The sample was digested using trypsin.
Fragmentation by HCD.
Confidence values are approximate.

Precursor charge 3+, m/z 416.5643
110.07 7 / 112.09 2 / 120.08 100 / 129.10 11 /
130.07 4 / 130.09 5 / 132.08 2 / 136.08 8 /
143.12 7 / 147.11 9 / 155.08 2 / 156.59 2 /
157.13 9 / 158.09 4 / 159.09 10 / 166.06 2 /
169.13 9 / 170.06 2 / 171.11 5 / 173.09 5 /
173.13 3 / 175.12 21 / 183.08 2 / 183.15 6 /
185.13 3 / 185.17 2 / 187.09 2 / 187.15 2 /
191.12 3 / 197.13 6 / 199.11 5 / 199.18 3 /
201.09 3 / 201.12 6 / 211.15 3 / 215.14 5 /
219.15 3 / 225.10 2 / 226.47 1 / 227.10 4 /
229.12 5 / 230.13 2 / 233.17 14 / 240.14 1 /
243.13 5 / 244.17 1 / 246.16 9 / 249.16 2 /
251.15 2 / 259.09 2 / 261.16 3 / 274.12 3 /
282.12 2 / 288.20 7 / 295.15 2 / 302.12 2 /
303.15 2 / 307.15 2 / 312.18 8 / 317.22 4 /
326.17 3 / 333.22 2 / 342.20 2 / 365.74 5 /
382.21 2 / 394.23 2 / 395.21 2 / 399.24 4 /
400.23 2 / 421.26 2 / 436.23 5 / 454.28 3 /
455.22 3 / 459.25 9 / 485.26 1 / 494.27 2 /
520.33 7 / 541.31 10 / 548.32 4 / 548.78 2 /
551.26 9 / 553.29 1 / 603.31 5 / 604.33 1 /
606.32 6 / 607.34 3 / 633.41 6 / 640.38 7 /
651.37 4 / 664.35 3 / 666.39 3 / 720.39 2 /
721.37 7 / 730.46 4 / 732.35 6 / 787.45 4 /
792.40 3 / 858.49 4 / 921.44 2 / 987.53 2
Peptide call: FLEAFVSHGIK (0.99)
Modified residues: none
Molecular formula: C60H90N14O15
Monoisotopic mass: 1246.6710 Da
Error: +0.0 ppm
Bonds covered: 8 of 10
Stretches of unproven order: F1-L2, G9-I10
Peaks accounted for: 110.07 (H immonium) | 120.08 (F immonium) | 129.10 (y1-H2O) | 130.09 (y1-NH3) | 147.11 (y1) | 233.17 (a2) | 261.16 (b2) | 282.12 (int(SHG)) | 312.18 (y6-NH3(2+)) | 317.22 (y3) | 394.23 (y7(2+)) | 395.21 (int(SHGI)) | 454.28 (y4) | 485.26 (y9-H2O(2+)) | 494.27 (y9(2+)) | 541.31 (y5) | 640.38 (y6) | 787.45 (y7) | 858.49 (y8) | 987.53 (y9)